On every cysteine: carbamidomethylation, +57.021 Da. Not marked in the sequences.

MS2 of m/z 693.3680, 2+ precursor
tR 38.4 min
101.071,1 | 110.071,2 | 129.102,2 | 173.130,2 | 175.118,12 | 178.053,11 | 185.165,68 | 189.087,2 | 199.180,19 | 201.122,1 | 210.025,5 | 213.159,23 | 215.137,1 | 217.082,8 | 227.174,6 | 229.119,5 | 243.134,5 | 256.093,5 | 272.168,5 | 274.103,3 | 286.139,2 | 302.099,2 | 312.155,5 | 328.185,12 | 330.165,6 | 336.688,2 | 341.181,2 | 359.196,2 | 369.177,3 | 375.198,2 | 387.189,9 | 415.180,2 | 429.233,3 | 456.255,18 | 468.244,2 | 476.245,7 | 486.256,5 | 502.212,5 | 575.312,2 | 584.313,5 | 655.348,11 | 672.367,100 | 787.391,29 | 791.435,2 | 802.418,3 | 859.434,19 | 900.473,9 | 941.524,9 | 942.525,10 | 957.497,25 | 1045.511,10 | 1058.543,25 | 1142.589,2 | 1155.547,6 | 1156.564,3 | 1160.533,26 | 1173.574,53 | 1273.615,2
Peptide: VIDTGLDPVTAER (secure, 99%)
PTMs: none; Calculated mass: 1384.7198 Da; Backbone bonds with an ion: 10 of 12; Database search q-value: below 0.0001; Taxon: Amycolatopsis mediterranei
Peak identities:
175.12: y1
375.20: y3
476.25: y4
575.31: y5
672.37: y6
336.69: y6^2
787.39: y7
900.47: y8
957.50: y9
1058.54: y10
1173.57: y11
213.16: b2
328.19: b3
429.23: b4
486.26: b5
468.24: b5-H2O
185.17: a2
173.13: internal VT-CO
189.09: internal DT-CO
201.12: internal VT
217.08: internal DT
229.12: internal ID
256.09: internal DTG-H2O
274.10: internal DTG
286.14: internal GLD
312.16: internal DPV
330.17: internal IDT
387.19: internal IDTG

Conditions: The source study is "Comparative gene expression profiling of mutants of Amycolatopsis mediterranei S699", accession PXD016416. Biological source: Amycolatopsis mediterranei S699. Experimental condition: material: cells. Protease for the digest: trypsin. Measured on Q Exactive.